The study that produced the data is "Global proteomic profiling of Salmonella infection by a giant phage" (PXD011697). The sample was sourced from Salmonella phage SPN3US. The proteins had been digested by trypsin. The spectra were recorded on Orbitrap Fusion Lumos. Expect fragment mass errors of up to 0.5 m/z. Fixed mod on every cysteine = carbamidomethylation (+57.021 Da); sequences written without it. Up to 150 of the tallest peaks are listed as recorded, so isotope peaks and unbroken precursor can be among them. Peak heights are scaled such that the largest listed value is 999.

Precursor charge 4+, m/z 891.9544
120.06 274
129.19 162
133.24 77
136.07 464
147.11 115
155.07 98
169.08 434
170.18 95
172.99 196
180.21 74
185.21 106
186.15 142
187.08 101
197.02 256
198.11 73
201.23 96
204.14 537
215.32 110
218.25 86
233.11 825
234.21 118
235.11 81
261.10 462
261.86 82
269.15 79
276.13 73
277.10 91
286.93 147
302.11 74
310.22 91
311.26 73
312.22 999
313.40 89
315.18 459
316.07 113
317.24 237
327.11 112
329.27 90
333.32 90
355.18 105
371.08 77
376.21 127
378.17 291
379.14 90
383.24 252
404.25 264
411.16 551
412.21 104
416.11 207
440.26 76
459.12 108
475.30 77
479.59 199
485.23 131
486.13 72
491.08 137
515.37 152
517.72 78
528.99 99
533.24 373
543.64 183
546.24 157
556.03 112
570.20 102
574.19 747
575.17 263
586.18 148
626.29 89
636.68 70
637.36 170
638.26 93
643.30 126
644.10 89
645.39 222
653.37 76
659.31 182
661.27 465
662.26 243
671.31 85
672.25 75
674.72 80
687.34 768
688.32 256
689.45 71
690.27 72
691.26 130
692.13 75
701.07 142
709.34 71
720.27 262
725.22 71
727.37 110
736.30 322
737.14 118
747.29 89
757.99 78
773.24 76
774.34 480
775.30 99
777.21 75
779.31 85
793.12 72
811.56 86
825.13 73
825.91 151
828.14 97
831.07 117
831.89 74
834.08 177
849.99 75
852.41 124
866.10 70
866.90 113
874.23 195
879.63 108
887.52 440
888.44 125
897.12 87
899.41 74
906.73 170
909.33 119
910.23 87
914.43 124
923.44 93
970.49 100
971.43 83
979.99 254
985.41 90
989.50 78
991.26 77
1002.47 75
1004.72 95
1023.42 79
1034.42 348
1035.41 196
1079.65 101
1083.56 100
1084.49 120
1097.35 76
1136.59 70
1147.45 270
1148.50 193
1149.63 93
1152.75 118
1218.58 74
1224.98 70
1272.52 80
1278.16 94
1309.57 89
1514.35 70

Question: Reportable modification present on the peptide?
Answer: Yes. Modification list: oxidation on M19 and oxidation on M23.

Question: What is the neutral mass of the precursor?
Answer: From (m/z − 1.00728) × 4 we get 3563.788 Da.

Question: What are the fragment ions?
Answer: 147.11 y1+; 204.14 y2+; 317.24 y3+; 404.25 y4+; 533.24 y5+; 661.27 y6+; 774.34 y7+; 887.52 y8+; 1034.42 y9+; 517.72 y9++; 1147.45 y10+; 574.19 y10++; 1218.58 y11+; 736.30 y19+++; 1152.75 y20++; 1309.57 y23++; 261.10 b2+; 671.31 b6+; 653.37 b6-H2O+; 1083.56 b10-H2O+; 233.11 a2+; 643.30 y6-H2O+ or a6+; 120.06 F immonium; 136.07 Y immonium; 662.26 y6+ 13C; 775.30 y7+ 13C; 888.44 y8+ 13C; 1035.41 y9+ 13C; 1148.50 y10+ 13C

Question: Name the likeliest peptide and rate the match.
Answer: FIPVDVYIPGCPPRPEAYM[+15.9949]QALM[+15.9949]LLQESIGK (near certain, 99%)

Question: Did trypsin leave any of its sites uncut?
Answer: None present.

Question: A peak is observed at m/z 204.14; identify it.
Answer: The peak at m/z 204.14 is the ion y2+, which here means the last 2 residues (GK), charge 1+.

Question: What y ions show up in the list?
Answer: y1, y2, y3, y4, y5, y6, y7, y8, y9, y10, y11, y19, y20 and y23.